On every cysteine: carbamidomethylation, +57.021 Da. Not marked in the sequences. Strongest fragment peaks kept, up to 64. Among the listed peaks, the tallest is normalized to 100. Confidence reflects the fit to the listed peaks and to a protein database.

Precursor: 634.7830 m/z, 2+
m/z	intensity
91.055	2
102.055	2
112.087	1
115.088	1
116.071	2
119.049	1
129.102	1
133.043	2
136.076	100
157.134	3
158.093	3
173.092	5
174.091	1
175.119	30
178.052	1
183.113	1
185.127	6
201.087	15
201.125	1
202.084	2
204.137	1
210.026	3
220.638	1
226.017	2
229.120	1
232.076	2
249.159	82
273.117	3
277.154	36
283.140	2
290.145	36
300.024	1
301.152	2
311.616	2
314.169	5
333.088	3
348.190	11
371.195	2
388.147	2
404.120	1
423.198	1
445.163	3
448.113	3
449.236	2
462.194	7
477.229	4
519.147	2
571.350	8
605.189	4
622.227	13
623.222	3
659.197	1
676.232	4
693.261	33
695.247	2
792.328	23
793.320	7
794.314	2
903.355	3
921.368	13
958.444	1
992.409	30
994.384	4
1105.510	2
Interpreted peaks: 175.119 y1 | 290.145 y2 | 462.194 y4 | 622.227 y5 | 311.616 y5++ | 693.261 y6 | 792.328 y7 | 921.368 y8 | 992.409 y9 | 277.154 b2 | 348.190 b3 | 477.229 b4 | 158.093 y1-NH3 | 273.117 y2-NH3 | 388.147 y3-NH3 | 445.163 y4-NH3 | 676.232 y6-NH3 | 903.355 y8-H2O | 249.159 a2 | 449.236 a4 | 157.134 LA-CO internal | 173.092 AE-CO internal | 185.127 LA internal | 201.087 AE internal | 201.125 EV-CO internal | 229.120 EV internal | 232.076 AC internal | 314.169 LAE internal | 333.088 CGD internal | 371.195 AEVA internal | 404.120 ACGD internal | 448.113 CGDD internal | 102.055 E immonium | 112.087 R-NH3 immonium | 133.043 C(cam) immonium | 136.076 Y immonium
Suggested sequence: YLAEVACGDDR
Reliability: near certain, 99%
Formula: C52H81N15O20S
Theoretical neutral mass: 1267.5503 Da
Bond coverage: 8 of 10
Protein: 14-3-3 protein theta (Ywhaq, P68254)
Location: 128-138
Precursor neutral mass: 1267.551 Da
Order not fixed by the main ion series: Y1-L2, G8-D9

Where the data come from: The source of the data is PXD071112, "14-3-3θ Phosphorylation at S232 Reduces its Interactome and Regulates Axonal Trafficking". Sample species: Mus musculus. Sample details: material: cerebral cortex; genotype: 14-3-3θ S232D knock-in; sex: male; time: 3 months of age; extract: anti-14-3-3θ immunoprecipitation. Cleaved with trypsin. Peptides were fragmented with HCD and the spectra were recorded on LTQ Orbitrap Velos.